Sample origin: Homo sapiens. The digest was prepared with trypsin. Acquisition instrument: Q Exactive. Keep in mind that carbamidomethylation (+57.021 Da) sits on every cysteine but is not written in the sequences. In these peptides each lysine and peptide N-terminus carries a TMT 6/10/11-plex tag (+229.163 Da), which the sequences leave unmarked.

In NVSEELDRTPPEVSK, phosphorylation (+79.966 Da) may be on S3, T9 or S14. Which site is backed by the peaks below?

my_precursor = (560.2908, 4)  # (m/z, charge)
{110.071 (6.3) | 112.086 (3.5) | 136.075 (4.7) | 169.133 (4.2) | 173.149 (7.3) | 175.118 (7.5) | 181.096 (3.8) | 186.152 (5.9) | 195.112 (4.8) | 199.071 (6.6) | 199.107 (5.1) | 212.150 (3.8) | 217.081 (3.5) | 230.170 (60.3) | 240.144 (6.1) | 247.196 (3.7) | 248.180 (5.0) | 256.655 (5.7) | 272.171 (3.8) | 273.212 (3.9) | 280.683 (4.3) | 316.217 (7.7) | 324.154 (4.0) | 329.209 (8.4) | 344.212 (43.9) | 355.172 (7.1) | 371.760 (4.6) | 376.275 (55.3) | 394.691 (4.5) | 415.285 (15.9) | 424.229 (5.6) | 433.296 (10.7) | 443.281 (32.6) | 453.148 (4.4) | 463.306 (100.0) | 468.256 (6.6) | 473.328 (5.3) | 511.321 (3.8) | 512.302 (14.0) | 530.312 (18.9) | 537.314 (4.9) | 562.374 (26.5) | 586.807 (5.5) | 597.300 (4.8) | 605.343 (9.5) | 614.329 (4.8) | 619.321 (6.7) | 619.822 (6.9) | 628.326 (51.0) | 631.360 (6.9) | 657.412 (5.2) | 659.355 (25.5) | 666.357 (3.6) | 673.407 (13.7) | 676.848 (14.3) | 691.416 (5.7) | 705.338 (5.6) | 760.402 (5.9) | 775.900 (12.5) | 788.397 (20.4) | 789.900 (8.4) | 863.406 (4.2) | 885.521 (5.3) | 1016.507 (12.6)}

The modification is placed on T9, which gives NVSEELDRT(+79.97)PPEVSK. Evidence: y2 at 463.306, y3 at 562.374 and y4 at 691.416. Fits T9. Does not fit S14. Placement on T9 fits b3 at 530.312, b4 at 659.355 and b5 at 788.397; placement on S3 does not.

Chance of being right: 99%
Interpreted peaks:
376.28	y1
463.31	y2
562.37	y3
691.42	y4
885.52	y6
344.21	b1
443.28	b2
530.31	b3
659.36	b4
788.40	b5
1016.51	b7
586.81	b8^2
673.41	y4-H2O
512.30	b3-H2O
628.33	b9-H3PO4^2
676.85	b10-H3PO4^2
789.90	b12-H3PO4^2
316.22	a1
415.29	a2
631.36	a4
760.40	a5
195.11	int. PP
199.07	int. SE-H2O
217.08	int. SE
324.15	int. PPE
453.15	int. DRT(+79.97)
112.09	immonium R-NH3
230.17	intact tag